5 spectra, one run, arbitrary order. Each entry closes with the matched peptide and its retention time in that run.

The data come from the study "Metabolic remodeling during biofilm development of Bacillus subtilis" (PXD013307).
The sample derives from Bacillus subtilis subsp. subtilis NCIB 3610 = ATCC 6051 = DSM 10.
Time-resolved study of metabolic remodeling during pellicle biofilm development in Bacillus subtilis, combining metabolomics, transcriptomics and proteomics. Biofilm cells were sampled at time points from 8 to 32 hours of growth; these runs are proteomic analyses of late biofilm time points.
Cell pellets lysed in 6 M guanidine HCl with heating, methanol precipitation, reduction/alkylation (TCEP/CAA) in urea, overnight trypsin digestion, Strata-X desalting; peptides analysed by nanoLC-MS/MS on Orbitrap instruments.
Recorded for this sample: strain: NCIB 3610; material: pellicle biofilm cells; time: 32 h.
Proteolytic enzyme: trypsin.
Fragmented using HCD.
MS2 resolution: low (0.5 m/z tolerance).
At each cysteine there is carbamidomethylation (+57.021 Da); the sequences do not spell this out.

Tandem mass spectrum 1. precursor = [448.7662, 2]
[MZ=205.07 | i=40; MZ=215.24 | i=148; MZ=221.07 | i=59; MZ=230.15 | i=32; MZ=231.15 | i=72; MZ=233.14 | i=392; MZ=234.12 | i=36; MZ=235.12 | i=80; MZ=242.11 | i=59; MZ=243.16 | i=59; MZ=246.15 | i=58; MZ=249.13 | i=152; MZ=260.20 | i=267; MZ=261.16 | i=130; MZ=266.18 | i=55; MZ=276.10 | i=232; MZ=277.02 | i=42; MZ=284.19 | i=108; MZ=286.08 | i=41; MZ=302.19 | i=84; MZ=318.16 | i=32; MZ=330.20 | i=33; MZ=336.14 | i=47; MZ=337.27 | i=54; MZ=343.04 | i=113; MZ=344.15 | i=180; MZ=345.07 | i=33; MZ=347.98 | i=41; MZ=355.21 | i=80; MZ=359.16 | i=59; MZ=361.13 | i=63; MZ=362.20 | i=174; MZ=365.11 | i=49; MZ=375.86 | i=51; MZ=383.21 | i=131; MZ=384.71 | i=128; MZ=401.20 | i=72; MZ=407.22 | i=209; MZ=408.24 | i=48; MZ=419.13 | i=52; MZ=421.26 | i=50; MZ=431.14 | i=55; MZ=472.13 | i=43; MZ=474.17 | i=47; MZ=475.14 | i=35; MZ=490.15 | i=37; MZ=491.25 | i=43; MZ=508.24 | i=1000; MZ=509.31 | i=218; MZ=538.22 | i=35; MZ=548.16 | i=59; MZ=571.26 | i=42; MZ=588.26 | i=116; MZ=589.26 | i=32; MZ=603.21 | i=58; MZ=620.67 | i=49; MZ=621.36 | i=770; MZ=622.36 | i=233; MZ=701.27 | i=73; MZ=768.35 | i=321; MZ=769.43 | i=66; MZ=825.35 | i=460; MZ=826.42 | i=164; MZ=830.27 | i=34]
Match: AGFITFLK [firm, 99%]
Matched peaks:
y2-H2O 242.11
y2-NH3 243.16
y2 260.20
b3 276.10
y5-H2O++ 302.19
y6++ 384.71
y3 407.22
y3 M+1 408.24
b5-H2O 472.13
b5 490.15
y4-NH3 491.25
y4 508.24
y4 M+1 509.31
y5 621.36
y5 M+1 622.36
y6 768.35
y6 M+1 769.43
y7 825.35
y7 M+1 826.42
tR = 49.2 min

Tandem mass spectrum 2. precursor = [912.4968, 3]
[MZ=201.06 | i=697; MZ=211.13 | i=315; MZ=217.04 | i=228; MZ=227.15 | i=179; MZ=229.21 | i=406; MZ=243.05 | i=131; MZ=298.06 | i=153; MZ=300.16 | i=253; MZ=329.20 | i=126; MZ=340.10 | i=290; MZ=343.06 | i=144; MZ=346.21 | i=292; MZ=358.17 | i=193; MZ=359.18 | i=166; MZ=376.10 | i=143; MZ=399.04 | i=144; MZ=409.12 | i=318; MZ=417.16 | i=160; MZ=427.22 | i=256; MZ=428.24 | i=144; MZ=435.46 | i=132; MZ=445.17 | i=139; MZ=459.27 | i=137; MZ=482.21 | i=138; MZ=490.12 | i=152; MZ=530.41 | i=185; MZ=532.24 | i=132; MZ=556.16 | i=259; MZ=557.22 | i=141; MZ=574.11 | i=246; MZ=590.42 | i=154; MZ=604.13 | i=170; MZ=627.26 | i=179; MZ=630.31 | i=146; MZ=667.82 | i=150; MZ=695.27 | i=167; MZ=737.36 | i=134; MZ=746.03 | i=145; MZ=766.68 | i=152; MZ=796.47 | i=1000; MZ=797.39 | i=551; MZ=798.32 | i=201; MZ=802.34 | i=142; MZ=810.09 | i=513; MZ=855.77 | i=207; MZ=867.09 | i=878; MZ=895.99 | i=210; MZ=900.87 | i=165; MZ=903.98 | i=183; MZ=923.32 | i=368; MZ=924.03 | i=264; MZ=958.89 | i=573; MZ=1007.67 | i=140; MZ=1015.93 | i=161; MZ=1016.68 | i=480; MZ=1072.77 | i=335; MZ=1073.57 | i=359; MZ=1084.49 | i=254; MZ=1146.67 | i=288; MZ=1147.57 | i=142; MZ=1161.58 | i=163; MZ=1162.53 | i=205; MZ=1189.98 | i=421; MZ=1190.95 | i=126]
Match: EVESFLDAILSIQEHIDPSLVRPK [firm, 99%]
Matched peaks:
a2 201.06
b2-H2O 211.13
y2-NH3 227.15
b2 229.21
b3-H2O 340.10
b3 358.17
y7++ 399.04
b4-H2O 427.22
b4 445.17
y13++ 766.68
y7 796.47
y7 M+1 797.39
b7-H2O 802.34
y14++ 810.09
b16-H2O++ 903.98
y16++ 923.32
y17++ 958.89
y18++ 1015.93
y19++ 1072.77
y10 1161.58
y21++ 1189.98
tR = 69.5 min

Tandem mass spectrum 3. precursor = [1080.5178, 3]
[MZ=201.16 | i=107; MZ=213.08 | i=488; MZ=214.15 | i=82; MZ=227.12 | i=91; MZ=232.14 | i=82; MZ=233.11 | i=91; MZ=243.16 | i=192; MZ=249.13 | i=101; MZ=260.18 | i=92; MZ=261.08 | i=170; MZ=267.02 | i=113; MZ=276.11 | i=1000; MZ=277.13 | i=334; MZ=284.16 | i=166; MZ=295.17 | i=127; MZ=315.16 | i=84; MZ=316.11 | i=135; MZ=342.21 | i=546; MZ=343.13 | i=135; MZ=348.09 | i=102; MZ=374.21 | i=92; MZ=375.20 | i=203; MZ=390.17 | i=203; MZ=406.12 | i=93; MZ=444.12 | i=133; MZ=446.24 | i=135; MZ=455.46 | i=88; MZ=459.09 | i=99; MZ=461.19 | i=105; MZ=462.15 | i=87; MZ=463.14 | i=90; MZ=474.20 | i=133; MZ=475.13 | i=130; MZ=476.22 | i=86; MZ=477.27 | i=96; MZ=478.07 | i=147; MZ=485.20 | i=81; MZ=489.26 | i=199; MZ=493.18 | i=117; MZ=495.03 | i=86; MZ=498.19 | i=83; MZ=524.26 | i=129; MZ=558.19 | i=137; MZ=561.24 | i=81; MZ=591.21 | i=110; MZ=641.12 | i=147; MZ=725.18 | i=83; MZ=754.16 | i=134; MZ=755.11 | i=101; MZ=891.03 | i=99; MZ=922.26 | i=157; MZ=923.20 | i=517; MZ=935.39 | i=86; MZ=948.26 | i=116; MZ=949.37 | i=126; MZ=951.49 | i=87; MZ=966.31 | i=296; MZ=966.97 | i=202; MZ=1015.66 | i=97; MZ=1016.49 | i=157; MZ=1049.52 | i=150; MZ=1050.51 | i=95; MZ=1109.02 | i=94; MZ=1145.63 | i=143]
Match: VLEFFSIDCVVSPYIEEYTGHLYSDTR [firm, 99%]
Matched peaks:
b2 213.08
y2 276.11
b3 342.21
y4-NH3 or a4 461.19
y4 478.07
b4 489.26
y5 641.12
y6 754.16
y15++ 922.26
y8 948.26
b8 951.49
y24+++ 966.97
y17++ 1015.66
y9 1049.52
y9 M+1 1050.51
tR = 67.8 min

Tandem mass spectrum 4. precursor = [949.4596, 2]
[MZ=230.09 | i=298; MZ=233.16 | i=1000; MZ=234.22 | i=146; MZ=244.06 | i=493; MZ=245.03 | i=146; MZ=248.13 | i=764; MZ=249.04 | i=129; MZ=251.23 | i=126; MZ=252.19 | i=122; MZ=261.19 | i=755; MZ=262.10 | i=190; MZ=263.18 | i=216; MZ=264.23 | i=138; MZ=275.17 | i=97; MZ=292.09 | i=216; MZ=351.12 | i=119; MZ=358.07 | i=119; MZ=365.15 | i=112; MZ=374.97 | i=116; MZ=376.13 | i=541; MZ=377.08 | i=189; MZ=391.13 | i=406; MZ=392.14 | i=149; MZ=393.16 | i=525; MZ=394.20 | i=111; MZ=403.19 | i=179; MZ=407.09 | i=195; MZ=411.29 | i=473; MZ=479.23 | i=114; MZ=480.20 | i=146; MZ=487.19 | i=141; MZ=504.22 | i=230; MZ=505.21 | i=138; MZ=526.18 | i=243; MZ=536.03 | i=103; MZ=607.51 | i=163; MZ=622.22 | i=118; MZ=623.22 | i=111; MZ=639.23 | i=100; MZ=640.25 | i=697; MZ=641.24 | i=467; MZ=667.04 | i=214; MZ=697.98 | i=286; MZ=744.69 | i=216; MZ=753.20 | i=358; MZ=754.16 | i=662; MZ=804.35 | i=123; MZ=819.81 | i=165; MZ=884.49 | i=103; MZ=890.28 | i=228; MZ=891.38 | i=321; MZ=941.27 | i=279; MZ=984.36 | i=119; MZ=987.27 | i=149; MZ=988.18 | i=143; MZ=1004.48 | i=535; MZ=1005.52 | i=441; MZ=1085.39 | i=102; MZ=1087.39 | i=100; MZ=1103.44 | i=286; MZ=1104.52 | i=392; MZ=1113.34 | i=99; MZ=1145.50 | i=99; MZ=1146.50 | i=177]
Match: LFDQYQVNHINDYTK [firm, 99%]
Matched peaks:
y2-H2O 230.09
a2 233.16
y2 248.13
b2 261.19
b3-H2O 358.07
b3 376.13
b3 M+1 377.08
y3-H2O 393.16
y3 411.29
b4-NH3 487.19
b4 504.22
y4 526.18
y5-H2O 622.22
a5 639.23
y5 640.25
y11++ 697.98
y6 753.20
y7 890.28
y8 1004.48
y9 1103.44
b9 1145.50
tR = 36.2 min

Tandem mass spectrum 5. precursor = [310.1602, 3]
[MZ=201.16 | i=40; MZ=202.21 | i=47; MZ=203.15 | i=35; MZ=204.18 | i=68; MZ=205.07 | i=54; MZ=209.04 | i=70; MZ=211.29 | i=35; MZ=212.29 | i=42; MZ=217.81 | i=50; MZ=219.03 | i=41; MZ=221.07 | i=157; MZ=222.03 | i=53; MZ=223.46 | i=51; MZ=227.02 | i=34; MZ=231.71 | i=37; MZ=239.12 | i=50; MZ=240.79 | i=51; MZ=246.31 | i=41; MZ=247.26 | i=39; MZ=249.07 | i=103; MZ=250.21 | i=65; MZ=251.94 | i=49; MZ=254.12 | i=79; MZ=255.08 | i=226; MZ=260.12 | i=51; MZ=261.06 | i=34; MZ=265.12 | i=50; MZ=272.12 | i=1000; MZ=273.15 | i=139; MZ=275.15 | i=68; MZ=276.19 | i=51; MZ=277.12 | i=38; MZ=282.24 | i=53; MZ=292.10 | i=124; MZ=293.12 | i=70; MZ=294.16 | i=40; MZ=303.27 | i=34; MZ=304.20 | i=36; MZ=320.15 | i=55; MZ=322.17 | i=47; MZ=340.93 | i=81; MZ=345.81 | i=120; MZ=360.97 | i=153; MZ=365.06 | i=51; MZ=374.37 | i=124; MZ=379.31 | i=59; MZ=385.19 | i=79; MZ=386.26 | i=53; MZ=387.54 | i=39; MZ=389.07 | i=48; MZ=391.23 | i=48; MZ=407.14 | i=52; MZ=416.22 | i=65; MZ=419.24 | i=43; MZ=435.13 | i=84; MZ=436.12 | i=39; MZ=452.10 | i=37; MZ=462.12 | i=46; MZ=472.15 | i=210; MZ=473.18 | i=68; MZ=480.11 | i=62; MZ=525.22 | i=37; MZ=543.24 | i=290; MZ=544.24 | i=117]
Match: M[Oxidation]THASIPR [firm, 99%]
Matched peaks:
a2 221.07
b2 249.07
y2-NH3 255.08
y2 272.12
y6++ 340.93
y3 385.19
y4 472.15
y4 M+1 473.18
y5 543.24
tR = 17.4 min